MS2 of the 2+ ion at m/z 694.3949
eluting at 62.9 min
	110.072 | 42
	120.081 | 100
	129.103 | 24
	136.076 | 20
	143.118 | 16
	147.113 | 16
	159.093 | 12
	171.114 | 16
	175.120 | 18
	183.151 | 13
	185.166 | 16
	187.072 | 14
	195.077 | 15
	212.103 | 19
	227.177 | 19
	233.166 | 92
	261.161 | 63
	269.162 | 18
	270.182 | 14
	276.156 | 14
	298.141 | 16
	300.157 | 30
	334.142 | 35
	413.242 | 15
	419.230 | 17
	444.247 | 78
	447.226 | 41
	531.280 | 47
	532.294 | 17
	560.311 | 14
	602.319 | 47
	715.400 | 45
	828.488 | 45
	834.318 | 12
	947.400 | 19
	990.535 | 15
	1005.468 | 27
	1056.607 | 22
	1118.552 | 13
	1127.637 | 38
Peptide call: IFADILLASPAEK
Est. probability: 0.99
Competing matches: nothing close
Chemical formula: C65H106N14O19
Calculated monoisotopic mass: 1386.7759 Da
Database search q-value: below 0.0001
Stretches of unproven order: I1-F2, P10-A11
Interpreted peaks:
ion	m/z
y1	147.113
y2	276.156
y4	444.247
y5	531.280
y6	602.319
y7	715.400
y8	828.488
y10	1056.607
y11	1127.637
b2	261.161
b4	447.226
b5	560.311
y1-H2O	129.103
a2	233.166
a4	419.230
int. AD	187.072
int. IL	227.177
int. PAE	298.141
int. ADI	300.157
int. FAD	334.142
int. ADIL	413.242
immonium F	120.081

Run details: Protein cleavage by trypsin. Spectra were acquired by HCD fragmentation.